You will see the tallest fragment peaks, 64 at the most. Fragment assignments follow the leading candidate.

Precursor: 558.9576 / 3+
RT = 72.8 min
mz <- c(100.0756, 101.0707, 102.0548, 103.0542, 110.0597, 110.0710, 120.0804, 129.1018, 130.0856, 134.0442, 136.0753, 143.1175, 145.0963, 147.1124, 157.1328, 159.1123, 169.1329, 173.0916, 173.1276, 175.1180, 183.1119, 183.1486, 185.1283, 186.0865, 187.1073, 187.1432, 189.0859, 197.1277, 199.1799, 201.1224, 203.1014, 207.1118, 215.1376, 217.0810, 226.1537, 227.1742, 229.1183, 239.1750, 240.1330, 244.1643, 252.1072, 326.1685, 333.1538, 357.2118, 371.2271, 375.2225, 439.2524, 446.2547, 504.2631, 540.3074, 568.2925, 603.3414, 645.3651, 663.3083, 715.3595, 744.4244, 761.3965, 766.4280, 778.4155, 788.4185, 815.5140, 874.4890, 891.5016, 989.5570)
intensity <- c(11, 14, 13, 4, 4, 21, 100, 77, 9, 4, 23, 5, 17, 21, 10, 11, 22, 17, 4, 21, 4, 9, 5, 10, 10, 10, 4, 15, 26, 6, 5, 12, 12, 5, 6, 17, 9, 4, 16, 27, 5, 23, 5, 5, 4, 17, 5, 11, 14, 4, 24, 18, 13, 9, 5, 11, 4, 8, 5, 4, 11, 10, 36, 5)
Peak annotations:
134.0442  y1
375.2225  y3
504.2631  y4
603.3414  y5
788.4185  y7
173.0916  b2
229.1183  y2-18
357.2118  y3-18
145.0963  a2
326.1685  internal PVE
333.1538  internal FGQ
371.2271  internal EKL
439.2524  internal PVEL
568.2925  internal PVELE
715.3595  internal PVELEF
101.0707  immonium Q
102.0548  immonium E
120.0804  immonium F
Proposed peptides:
1) ATPVELEFGQVEKLD (very likely, 90%)
Mods: none; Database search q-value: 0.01; Taxon: Vibrio cholerae; Stretches of unproven order: A1-T2, P3-F8, G9-Q10, K13-L14

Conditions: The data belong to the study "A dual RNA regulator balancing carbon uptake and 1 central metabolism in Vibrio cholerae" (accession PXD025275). Sample from Vibrio cholerae O1 biovar El Tor str. N16961. Co-immunoprecipitation proteomics to identify proteins binding the small protein VcdP in Vibrio cholerae. Wild-type cells carrying an empty vector control or a SPA-tagged VcdP over-expression plasmid were pulled down with anti-FLAG antibody, in three replicates each. Sample details: material: cell lysate immunoprecipitate; genotype: wild type with SPA-tagged vcdP over-expression plasmid; treatment: anti-FLAG pull-down; medium: LB; time: mid-log phase. Proteins were cut into peptides with trypsin. Fragmentation was carried out by HCD, with Q Exactive Plus as the instrument.